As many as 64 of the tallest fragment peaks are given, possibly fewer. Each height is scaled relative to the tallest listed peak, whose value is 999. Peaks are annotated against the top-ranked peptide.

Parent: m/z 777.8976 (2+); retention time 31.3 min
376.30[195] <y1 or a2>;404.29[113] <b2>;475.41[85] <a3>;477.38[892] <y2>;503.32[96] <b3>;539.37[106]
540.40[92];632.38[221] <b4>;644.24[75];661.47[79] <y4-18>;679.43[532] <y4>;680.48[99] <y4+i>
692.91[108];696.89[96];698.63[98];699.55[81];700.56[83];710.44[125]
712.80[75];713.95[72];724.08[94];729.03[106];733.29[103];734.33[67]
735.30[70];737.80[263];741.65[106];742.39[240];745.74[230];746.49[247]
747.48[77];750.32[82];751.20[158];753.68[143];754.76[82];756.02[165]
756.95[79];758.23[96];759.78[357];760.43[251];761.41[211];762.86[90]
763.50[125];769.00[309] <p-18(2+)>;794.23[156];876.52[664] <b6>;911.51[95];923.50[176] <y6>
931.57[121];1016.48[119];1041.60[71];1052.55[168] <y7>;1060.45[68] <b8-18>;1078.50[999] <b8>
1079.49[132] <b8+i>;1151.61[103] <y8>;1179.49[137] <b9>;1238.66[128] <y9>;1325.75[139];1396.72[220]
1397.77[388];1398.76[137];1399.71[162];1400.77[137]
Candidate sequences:
1) [+229.1629]-SSVEEDSDTK[+229.1629]: confident
Modifications: a TMT 6/10/11-plex tag on the N-terminus and a TMT 6/10/11-plex tag on K10 | Chemical formula: C58[13C]8H109N13[15N]2O27 | Intensity explained: 46% | Backbone bonds with an ion: 7 of 9 | From protein: Scaffold attachment factor B1 (Safb, D3YXK2) | Protein positions: 405-414 | Neutral mass: 1553.781 Da

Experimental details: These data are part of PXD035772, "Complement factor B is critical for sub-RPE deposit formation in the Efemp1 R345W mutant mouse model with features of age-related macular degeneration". The sample analysed here came from Mus musculus. The peptides come from proteins digested with trypsin. Instrument and fragmentation method: Orbitrap Fusion Lumos, CID. The fragment scans are low resolution (about ±0.5 m/z).